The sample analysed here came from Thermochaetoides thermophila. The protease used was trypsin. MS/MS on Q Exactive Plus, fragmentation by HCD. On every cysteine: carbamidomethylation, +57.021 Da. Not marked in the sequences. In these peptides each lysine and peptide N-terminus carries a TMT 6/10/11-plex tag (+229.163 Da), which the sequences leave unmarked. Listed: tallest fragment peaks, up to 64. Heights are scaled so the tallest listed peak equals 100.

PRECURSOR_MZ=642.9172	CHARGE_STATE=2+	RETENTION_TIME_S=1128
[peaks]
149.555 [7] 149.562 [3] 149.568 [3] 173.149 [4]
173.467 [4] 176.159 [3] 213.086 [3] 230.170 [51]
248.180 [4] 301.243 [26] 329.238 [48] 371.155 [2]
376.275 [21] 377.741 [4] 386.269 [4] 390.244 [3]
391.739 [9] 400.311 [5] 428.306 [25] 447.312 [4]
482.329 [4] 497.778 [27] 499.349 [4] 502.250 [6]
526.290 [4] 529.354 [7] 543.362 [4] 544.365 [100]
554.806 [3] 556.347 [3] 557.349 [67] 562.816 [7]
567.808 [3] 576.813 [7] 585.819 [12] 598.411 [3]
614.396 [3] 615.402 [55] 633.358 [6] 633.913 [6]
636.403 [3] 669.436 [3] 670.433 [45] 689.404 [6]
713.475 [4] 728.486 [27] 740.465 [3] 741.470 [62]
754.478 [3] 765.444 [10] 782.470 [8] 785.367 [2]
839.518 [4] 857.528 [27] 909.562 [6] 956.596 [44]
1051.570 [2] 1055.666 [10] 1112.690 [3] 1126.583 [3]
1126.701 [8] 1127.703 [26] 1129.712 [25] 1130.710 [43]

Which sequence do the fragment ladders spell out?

Given a precursor m/z of 642.9172 and a charge of 2+, the neutral mass equals 1283.820 Da.

Here is the y series, read from the C-terminus and starting from water plus a proton (19.018):
y1 376.275: +357.257 = K(+229.16)
y2 447.312: +71.037 = A
y3 544.365: +97.053 = P
y4 615.402: +71.037 = A
y5 728.486: +113.084 = L/I
y6 857.528: +129.042 = E
y7 956.596: +99.068 = V
Step from the final y ion to the whole peptide (MH+): 328.23 = V with the terminal +229.16

b series, reading in from the N-terminus, initial value a proton (1.007):
b1 329.238: +328.231 = V with the terminal +229.16
b2 428.306: +99.068 = V
b3 557.349: +129.043 = E
b4 670.433: +113.084 = L/I
b5 741.470: +71.037 = A
b7 909.562: +168.092 = perhaps A + P (order unknown)
MH+ minus water minus the last b ion: 357.25 = K(+229.16)

The peptide in the match is VVEIAPAK, at 1283.822 Da by calculation. Caveat: nothing in these steps tells L from I.

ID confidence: firm
Identified fragments: 376.275 -> y1, 447.312 -> y2, 544.365 -> y3, 615.402 -> y4, 728.486 -> y5, 857.528 -> y6, 956.596 -> y7, 329.238 -> b1, 428.306 -> b2, 557.349 -> b3, 670.433 -> b4, 741.470 -> b5, 909.562 -> b7, 839.518 -> y6-18, 301.243 -> a1, 400.311 -> a2, 529.354 -> a3, 713.475 -> a5, 633.913 -> precursor-18^2, 230.170 -> tag ion